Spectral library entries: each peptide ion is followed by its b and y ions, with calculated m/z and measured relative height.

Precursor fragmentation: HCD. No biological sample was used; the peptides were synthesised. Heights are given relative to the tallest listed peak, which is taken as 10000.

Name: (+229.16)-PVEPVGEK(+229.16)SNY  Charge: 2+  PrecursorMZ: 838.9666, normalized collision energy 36
[182.081, 978] y1
[327.223, 652] b1
[426.291, 4456] b2
[555.334, 8042] b3
[647.892, 544] b8++
[652.387, 1087] b4
[740.414, 3586] y4
[748.430, 1087] b10++
[751.455, 1848] b5
[808.477, 978] b6
[869.457, 1196] y5
[926.478, 4348] y6
[937.519, 1305] b7
[1025.547, 978] y7
[1122.599, 10000] y8
[1251.642, 1522] y9
[1350.710, 652] y10

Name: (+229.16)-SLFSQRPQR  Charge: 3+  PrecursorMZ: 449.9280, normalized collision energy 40
[175.119, 6401] y1
[200.619, 800] y3++
[278.669, 200] y4++
[303.178, 900] y2
[317.202, 6602] b1
[342.699, 400] y5++
[386.215, 400] y6++
[400.230, 7402] y3
[430.286, 10000] b2
[459.749, 700] y7++
[474.777, 600] b6++
[516.291, 800] y8++
[556.331, 100] y4
[577.355, 4199] b3
[587.333, 800] b8++
[664.387, 1500] b4
[771.422, 300] y6
[792.445, 600] b5
[918.490, 200] y7

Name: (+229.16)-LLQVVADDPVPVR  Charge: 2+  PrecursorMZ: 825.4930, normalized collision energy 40
[175.119, 612] y1
[274.187, 408] y2
[343.254, 6733] b1
[371.240, 816] y3
[456.338, 4082] b2
[470.309, 2041] y4
[567.361, 10000] y5
[584.397, 5918] b3
[682.388, 408] y6
[683.465, 2041] b4
[967.521, 816] y9
[1066.589, 204] y10
[1180.677, 408] b9
[1194.648, 408] y11
[1307.732, 612] y12

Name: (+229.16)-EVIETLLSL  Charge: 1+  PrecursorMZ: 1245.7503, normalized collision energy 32
[359.213, 4199] b1
[458.281, 5601] b2
[571.365, 4399] b3
[700.408, 8198] b4
[801.456, 10000] b5
[914.540, 8198] b6
[1027.624, 4199] b7
[1114.656, 3701] b8

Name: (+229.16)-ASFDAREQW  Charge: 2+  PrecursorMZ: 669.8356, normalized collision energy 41
[205.097, 900] y1
[301.207, 1801] b1
[333.156, 300] y2
[388.239, 1801] b2
[439.240, 900] b6++
[503.761, 300] b7++
[535.308, 1400] b3
[567.791, 200] b8++
[618.299, 500] y4
[650.335, 10000] b4
[689.337, 7598] y5
[721.372, 1801] b5
[804.363, 500] y6
[1006.516, 100] b7
[1038.464, 800] y8

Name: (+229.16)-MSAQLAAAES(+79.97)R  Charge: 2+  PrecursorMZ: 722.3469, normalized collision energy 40
[175.119, 5298] y1
[361.211, 3799] b1
[448.243, 3101] b2
[519.280, 3201] b3
[647.338, 10000] b4
[760.422, 3999] b5
[831.460, 3701] b6
[902.497, 2400] b7
[973.534, 900] b8
[1102.576, 300] b9